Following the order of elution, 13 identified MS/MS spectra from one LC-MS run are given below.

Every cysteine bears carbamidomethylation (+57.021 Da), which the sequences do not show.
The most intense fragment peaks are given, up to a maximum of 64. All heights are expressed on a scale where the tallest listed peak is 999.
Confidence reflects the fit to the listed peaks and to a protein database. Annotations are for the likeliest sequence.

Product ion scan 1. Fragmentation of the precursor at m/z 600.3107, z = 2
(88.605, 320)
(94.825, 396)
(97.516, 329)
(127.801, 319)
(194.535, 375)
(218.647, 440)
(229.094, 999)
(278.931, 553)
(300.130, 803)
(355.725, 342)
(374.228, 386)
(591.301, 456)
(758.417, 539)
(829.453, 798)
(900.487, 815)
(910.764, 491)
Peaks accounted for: 758.417 = y7, 829.453 = y8 +A, 900.487 = y9 +A, 229.094 = b2 +NN, 300.130 = b3 +A, 591.301 = precursor-H2O++
Sequences that fit:
* NNAAATAADRPK (0.90)

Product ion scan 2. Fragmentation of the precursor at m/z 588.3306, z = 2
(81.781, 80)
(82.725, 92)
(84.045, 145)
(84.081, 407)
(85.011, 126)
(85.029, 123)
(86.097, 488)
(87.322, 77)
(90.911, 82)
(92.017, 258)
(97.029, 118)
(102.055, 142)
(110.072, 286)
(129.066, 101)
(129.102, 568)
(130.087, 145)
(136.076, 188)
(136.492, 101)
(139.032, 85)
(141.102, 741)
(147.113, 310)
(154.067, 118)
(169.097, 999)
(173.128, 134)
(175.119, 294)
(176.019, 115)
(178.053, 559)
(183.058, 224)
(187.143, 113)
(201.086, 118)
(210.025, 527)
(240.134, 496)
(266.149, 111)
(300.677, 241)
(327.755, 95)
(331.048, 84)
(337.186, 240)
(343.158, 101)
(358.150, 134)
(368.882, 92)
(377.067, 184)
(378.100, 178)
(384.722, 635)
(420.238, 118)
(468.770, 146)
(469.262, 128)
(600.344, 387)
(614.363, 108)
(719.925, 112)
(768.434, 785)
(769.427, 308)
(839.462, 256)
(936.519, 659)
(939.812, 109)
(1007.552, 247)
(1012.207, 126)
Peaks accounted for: 175.119 = y1 +R, 600.344 = y5, 768.434 = y7 +PA, 384.722 = y7++, 839.462 = y8 +A, 420.238 = y8++, 936.519 = y9 +P, 468.770 = y9++, 1007.552 = y10 +A, 169.097 = b2 +AP, 240.134 = b3 +A, 337.186 = b4 +P, 141.102 = a2, 266.149 = internal PAP, 84.045 = imm Q-NH3
Sequences that fit:
* APAPAPAPVQTR (0.99)

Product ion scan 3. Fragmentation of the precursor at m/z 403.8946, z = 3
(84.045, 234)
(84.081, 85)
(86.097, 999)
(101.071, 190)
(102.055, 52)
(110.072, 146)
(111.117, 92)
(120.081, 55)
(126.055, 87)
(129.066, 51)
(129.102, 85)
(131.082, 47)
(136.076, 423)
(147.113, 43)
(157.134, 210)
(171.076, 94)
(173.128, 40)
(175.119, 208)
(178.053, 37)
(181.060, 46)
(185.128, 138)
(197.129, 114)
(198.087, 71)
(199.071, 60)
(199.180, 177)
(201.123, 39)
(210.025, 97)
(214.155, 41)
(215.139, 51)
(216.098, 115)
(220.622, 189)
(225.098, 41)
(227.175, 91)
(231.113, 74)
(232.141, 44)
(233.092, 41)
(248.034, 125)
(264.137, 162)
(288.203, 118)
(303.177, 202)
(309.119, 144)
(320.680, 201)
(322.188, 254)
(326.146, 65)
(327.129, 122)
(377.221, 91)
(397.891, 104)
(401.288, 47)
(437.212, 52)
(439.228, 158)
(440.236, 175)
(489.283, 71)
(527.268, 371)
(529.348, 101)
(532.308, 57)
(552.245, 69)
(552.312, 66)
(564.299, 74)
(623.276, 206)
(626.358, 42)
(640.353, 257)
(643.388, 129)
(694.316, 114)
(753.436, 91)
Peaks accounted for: 175.119 = y1 +R, 232.141 = y2 +G, 303.177 = y3 +A, 440.236 = y4 +H, 220.622 = y4++, 527.268 = y5 +S, 264.137 = y5++, 640.353 = y6 +L, 320.680 = y6++, 753.436 = y7 +I, 377.221 = y7++, 216.098 = b2 +QS, 489.283 = y9-NH3++, 532.308 = y10-H2O++, 198.087 = b2-H2O, 199.071 = b2-NH3, 326.146 = b3-H2O, 327.129 = b3-NH3, 439.228 = b4-H2O, 552.312 = b5-H2O, 101.071 = a1, 397.891 = precursor-H2O+++, 129.066 = internal AG, 173.128 = internal LS-CO, 199.180 = internal II-CO, 201.123 = internal LS, 225.098 = internal SH, 227.175 = internal II, 84.045 = imm Q-NH3, 86.097 = imm L/I, 110.072 = imm H
Sequences that fit:
* QSQIILSHAGR (0.99)

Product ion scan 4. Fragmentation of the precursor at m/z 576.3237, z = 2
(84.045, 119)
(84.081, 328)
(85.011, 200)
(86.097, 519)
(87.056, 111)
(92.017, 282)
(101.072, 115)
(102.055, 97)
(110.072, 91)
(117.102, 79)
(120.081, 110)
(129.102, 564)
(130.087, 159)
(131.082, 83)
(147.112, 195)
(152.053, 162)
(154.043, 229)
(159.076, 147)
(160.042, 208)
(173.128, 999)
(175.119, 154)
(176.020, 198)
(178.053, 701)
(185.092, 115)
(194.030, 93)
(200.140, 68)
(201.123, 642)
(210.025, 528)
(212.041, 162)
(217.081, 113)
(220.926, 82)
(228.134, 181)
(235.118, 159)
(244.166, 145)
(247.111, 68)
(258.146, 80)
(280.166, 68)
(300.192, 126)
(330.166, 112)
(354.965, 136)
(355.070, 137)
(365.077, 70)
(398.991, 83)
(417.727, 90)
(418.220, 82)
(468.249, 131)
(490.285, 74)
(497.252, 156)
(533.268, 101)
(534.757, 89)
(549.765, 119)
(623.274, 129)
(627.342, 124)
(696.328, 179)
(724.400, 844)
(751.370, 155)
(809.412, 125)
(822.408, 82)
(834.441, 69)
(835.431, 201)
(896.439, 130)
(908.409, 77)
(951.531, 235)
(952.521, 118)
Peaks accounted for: 147.112 = y1 +K, 490.285 = y4 +LTE, 627.342 = y5 +H, 724.400 = y6 +P, 951.531 = y8 +VQ, 201.123 = b2 +SI, 300.192 = b3 +V, 129.102 = y1-H2O, 130.087 = y1-NH3, 258.146 = y2-H2O, 834.441 = y7-H2O, 835.431 = y7-NH3, 417.727 = y7-H2O++, 418.220 = y7-NH3++, 173.128 = a2, 84.045 = imm E-H2O, 84.081 = imm K-NH3, 86.097 = imm L/I, 101.072 = imm Q, 102.055 = imm E, 110.072 = imm H
Sequences that fit:
* SIVQPHLTEK (0.99)
Further peaks fit a co-eluting peptide: TDLAKDEFGR, 2+, precursor 576.29. Ions: 175.119 = y1, 217.081 = b2, 330.166 = b3, 623.274 = y5, 751.370 = y6, 822.408 = y7

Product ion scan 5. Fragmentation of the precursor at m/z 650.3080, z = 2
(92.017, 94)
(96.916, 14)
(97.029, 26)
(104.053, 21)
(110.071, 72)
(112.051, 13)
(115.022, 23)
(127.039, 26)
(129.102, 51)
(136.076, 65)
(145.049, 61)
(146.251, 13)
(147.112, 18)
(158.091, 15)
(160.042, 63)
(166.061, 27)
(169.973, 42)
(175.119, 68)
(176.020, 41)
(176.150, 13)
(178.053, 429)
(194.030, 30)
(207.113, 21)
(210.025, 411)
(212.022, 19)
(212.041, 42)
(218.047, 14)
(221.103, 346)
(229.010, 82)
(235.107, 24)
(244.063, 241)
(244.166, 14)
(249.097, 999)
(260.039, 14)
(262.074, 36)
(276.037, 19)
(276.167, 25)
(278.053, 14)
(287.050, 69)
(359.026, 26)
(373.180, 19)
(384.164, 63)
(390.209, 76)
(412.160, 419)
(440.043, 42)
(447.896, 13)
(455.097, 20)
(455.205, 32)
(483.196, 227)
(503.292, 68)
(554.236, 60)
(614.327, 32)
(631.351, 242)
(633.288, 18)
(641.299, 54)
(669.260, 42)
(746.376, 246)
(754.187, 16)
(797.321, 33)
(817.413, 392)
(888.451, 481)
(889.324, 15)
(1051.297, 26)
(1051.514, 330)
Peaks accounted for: 175.119 = y1 +R, 276.167 = y2 +T, 390.209 = y3 +N, 503.292 = y4 +I, 631.351 = y5 +Q, 746.376 = y6 +D, 817.413 = y7 +A, 888.451 = y8 +A, 1051.514 = y9 +Y, 249.097 = b2 +[-17.0265]-QH, 412.160 = b3 +Y, 483.196 = b4 +A, 554.236 = b5 +A, 669.260 = b6 +D, 797.321 = b7 +Q, 158.091 = y1-NH3, 373.180 = y3-NH3, 614.327 = y5-NH3, 221.103 = a2, 384.164 = a3, 455.205 = a4, 641.299 = precursor-H2O++, 207.113 = internal YA-CO, 235.107 = internal YA, 110.071 = imm H, 136.076 = imm Y
Sequences that fit:
* [-17.0265]-QHYAADQINTR (0.99)

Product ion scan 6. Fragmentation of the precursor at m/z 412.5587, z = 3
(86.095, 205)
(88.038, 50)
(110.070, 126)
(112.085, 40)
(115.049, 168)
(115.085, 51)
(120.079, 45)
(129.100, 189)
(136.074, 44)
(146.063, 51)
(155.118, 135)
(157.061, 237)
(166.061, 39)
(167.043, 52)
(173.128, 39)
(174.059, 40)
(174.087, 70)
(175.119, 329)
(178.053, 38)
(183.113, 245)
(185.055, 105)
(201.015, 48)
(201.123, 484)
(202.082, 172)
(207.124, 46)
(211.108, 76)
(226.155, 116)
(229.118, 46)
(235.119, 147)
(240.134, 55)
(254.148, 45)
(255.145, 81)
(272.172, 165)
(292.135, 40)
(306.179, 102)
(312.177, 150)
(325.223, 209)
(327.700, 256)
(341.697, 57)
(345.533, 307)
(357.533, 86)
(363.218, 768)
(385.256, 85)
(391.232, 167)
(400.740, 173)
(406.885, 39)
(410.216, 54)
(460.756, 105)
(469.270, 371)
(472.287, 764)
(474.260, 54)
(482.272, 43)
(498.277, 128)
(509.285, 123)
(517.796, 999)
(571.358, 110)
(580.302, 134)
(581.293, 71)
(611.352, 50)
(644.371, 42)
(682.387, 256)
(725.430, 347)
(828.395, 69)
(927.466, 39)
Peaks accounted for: 175.119 = y1 +R, 644.371 = y5, 400.740 = y6++ +R, 469.270 = y7++ +H, 517.796 = y8++ +P, 345.533 = y8+++, 202.082 = b2 +SN, 460.756 = y7-NH3++, 509.285 = y8-NH3++, 185.055 = b2-NH3, 174.087 = a2, 406.885 = precursor-NH3+++, 86.095 = imm L/I, 110.070 = imm H, 112.085 = imm R-NH3
Sequences that fit:
* SNPHRENLLR (0.99)

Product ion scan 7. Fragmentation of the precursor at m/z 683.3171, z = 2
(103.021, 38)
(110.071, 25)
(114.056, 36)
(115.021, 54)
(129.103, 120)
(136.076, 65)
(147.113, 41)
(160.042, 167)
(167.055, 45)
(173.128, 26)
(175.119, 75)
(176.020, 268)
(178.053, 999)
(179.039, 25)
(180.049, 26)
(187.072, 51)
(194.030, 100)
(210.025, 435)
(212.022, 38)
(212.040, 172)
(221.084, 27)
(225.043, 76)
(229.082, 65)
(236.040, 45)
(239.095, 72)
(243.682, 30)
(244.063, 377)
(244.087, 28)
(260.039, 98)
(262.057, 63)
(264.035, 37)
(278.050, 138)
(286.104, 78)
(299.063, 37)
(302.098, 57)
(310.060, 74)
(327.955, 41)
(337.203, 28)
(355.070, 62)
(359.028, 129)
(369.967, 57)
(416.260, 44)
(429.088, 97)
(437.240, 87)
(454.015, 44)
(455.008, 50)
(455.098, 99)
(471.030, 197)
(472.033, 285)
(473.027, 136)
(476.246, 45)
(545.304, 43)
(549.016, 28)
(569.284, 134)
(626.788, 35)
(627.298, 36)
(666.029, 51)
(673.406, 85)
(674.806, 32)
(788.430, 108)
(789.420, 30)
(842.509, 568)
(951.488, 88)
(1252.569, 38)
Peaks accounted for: 175.119 = y1 +R, 416.260 = y3 +QL, 545.304 = y4 +E, 673.406 = y5 +K, 337.203 = y5++, 788.430 = y6 +D, 951.488 = y7 +Y, 476.246 = y7++, 569.284 = y9++ +GE, 1252.569 = y10 +D, 626.788 = y10++, 114.056 = b1 +[+42.0106]-A, 229.082 = b2 +D, 286.104 = b3 +G, 674.806 = precursor-NH3++, 136.076 = imm Y
Sequences that fit:
* [+42.0106]-ADGEYDKEQLR (0.90)

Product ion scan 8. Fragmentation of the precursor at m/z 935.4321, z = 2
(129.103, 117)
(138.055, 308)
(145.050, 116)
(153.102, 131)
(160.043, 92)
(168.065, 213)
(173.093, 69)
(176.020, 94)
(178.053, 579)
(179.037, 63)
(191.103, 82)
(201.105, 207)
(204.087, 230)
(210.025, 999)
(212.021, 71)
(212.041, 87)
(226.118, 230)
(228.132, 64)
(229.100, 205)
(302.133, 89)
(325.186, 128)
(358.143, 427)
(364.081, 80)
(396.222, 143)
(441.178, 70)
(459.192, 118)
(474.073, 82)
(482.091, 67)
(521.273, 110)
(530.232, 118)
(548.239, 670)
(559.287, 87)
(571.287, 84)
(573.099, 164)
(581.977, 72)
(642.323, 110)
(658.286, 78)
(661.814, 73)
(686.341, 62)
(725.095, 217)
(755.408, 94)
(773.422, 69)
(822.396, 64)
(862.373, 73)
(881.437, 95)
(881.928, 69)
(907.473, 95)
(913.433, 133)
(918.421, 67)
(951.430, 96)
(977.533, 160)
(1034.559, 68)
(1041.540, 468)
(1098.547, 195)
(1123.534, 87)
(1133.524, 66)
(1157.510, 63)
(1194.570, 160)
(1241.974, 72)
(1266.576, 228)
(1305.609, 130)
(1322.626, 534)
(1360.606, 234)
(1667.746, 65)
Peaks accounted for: 191.103 = y2 +TA, 548.239 = y5 +PME, 822.396 = b7, 951.430 = b8 +E, 1123.534 = b10 +TA, 1194.570 = b11 +A, 1322.626 = b12 +Q, 661.814 = b12++, 173.093 = y2-H2O, 302.133 = y3-H2O, 530.232 = y5-H2O, 658.286 = y6-H2O, 226.118 = b2-H2O, 1305.609 = b12-NH3, 358.143 = internal PME, 459.192 = internal PMET
Sequences that fit:
* DKGKYTEETAAQPMETA (0.90)

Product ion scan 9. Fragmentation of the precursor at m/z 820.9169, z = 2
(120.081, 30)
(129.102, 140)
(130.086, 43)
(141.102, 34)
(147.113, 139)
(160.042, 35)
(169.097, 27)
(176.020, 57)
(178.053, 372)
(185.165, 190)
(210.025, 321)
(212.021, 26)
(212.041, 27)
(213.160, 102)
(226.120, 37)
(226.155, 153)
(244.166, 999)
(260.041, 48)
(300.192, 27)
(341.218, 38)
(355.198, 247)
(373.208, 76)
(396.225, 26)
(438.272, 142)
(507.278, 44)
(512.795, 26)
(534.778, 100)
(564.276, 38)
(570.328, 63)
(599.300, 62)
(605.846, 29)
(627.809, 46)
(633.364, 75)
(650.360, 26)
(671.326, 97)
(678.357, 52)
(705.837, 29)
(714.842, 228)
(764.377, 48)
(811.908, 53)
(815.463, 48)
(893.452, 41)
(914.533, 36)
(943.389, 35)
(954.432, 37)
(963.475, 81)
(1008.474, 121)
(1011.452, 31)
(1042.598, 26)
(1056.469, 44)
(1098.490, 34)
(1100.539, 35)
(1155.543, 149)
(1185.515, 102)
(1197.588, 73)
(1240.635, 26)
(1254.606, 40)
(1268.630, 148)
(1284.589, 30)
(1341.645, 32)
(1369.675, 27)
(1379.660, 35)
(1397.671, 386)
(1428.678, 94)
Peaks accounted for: 147.113 = y1 +K, 244.166 = y2 +P, 373.208 = y3 +E, 633.364 = y5 +FI, 963.475 = y8 +SQD, 1100.539 = y9 +H, 1197.588 = y10 +P, 599.300 = y10++, 1254.606 = y11 +G, 627.809 = y11++, 1341.645 = y12 +S, 671.326 = y12++, 1428.678 = y13 +S, 714.842 = y13++, 764.377 = y14++ +V, 213.160 = b2 +LV, 300.192 = b3 +S, 678.357 = b7, 893.452 = b9 +SQ, 1008.474 = b10 +D, 1155.543 = b11 +F, 1268.630 = b12 +I, 1397.671 = b13 +E, 129.102 = y1-H2O, 130.086 = y1-NH3, 226.155 = y2-H2O, 355.198 = y3-H2O, 705.837 = y13-H2O++, 1379.660 = b13-H2O, 185.165 = a2, 650.360 = a7, 1240.635 = a12, 1369.675 = a13, 811.908 = precursor-H2O++, 120.081 = imm F
Sequences that fit:
* LVSSGPHSQDFIEPK (0.99)

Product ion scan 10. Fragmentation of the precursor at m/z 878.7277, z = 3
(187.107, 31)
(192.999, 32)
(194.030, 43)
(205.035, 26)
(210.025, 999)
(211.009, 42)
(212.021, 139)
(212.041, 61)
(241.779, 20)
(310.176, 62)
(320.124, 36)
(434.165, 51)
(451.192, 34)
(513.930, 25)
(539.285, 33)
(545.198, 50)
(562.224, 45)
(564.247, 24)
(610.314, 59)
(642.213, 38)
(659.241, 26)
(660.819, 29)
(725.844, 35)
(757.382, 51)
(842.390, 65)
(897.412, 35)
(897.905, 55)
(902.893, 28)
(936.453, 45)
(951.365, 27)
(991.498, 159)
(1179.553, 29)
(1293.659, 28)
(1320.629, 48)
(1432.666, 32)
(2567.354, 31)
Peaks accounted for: 310.176 = y2 +YK, 539.285 = y4 +TQ, 610.314 = y5 +A, 757.382 = y6 +F, 991.498 = y8 +PH, 1320.629 = y11 +SNQ, 660.819 = y11++, 842.390 = y14++ +SFE, 320.124 = b3 +FGD, 434.165 = b4 +N, 562.224 = b5 +Q, 897.412 = y15-H2O++, 897.905 = y15-NH3++, 545.198 = b5-NH3, 659.241 = b6-NH3
Sequences that fit:
* FGDNQNFQSFESNQPHFATQYK (0.90)

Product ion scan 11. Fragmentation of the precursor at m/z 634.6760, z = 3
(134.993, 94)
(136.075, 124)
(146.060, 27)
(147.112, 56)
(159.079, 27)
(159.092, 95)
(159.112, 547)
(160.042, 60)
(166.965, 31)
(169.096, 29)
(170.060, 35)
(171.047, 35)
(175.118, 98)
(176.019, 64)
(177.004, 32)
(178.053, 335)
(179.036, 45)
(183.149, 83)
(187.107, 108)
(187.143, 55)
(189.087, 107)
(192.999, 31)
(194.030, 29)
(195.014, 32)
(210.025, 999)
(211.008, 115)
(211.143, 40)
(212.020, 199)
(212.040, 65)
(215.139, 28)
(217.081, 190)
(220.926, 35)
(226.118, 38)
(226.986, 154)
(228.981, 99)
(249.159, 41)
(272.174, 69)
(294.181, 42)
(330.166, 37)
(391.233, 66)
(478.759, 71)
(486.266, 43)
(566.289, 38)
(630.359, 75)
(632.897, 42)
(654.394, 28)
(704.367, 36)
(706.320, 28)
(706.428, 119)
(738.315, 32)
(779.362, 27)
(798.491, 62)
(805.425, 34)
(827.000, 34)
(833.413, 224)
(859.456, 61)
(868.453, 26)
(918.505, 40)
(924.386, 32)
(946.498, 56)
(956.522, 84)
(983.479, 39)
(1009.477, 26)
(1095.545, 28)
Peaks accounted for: 147.112 = y1 +K, 294.181 = y2 +F, 391.233 = y3 +P, 630.359 = y6 +PAA, 956.522 = y10, 478.759 = y10++, 486.266 = b4, 704.367 = b6 +FA, 833.413 = b7 +E, 946.498 = b8 +L, 918.505 = a8
Sequences that fit:
* LRTDFAELPGATPAAPFK (0.90)

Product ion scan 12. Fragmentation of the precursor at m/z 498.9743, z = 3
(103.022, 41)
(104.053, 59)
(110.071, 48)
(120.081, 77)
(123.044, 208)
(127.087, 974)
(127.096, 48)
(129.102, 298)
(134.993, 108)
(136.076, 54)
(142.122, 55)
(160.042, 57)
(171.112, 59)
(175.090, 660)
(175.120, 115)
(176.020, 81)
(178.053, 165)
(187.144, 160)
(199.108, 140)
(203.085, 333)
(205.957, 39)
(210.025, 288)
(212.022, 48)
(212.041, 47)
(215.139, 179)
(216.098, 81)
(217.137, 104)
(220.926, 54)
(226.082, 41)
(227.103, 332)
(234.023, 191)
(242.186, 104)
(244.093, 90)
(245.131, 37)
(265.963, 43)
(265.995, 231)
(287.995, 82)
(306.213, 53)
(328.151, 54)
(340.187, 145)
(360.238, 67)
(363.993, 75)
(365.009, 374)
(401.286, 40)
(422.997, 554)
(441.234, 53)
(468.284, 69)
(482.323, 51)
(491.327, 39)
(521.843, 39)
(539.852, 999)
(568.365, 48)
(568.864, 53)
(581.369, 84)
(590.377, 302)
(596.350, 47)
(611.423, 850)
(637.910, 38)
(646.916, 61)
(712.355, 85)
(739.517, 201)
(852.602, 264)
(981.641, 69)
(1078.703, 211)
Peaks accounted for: 175.120 = y1 +R, 401.286 = y3 +IL, 611.423 = y5 +PL, 306.213 = y5++, 739.517 = y6 +K, 852.602 = y7 +L, 981.641 = y8 +E, 491.327 = y8++, 1078.703 = y9 +P, 539.852 = y9++, 590.377 = y10++ +T, 646.916 = y11++ +I, 203.085 = b2 +AM, 482.323 = y8-H2O++, 581.369 = y10-H2O++, 637.910 = y11-H2O++, 175.090 = a2, 171.112 = internal TP-CO, 187.144 = internal IT-CO, 199.108 = internal TP, 215.139 = internal IT, 217.137 = internal MI-CO, 227.103 = internal PE, 242.186 = internal LK, 245.131 = internal MI, 328.151 = internal TPE, 340.187 = internal PEL, 441.234 = internal ITPE, 468.284 = internal PELK, 104.053 = imm M
Sequences that fit:
* AMITPELKPLILR (0.99)

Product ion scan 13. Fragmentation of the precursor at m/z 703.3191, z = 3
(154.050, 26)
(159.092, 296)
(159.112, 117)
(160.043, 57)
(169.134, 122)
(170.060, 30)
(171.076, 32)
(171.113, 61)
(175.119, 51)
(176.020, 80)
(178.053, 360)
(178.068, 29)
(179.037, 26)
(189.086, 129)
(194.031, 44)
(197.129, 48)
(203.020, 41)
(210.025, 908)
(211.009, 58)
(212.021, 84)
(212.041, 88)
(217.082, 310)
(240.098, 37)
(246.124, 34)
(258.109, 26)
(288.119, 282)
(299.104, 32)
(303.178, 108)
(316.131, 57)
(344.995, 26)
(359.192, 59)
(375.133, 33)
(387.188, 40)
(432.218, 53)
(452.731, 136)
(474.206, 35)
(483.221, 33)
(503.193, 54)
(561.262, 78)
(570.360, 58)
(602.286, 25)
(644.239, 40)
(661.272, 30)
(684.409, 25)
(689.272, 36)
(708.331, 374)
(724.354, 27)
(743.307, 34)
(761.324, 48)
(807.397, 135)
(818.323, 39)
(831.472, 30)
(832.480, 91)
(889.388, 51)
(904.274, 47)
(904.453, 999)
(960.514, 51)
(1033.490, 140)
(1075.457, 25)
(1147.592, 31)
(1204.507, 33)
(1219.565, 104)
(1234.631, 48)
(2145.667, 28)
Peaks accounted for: 175.119 = y1 +R, 303.178 = y2 +Q, 432.218 = y3 +E, 561.262 = y4 +E, 708.331 = y5 +F, 807.397 = y6 +V, 904.453 = y7 +P, 452.731 = y7++, 1033.490 = y8 +E, 1219.565 = y9 +W, 217.082 = b2 +SE, 288.119 = b3 +A, 387.188 = b4 +V, 761.324 = b8, 1075.457 = b10 +QW, 1204.507 = b11 +E, 483.221 = b6-H2O, 743.307 = b8-H2O, 189.086 = a2, 359.192 = a4, 169.134 = internal PV-CO, 171.113 = internal AV, 197.129 = internal PV, 240.098 = internal EQ-H2O, 258.109 = internal EQ, 316.131 = internal WE, 375.133 = internal GGME, 602.286 = internal PVFEE, 159.092 = imm W
Sequences that fit:
* SEAVGGMEQWEPVFEEQR (0.99)

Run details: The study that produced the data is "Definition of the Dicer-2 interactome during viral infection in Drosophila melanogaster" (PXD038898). Sampled organism(s): Drosophila melanogaster. Digestion of the proteins employed trypsin. The experiment used Q Exactive as its mass spectrometer.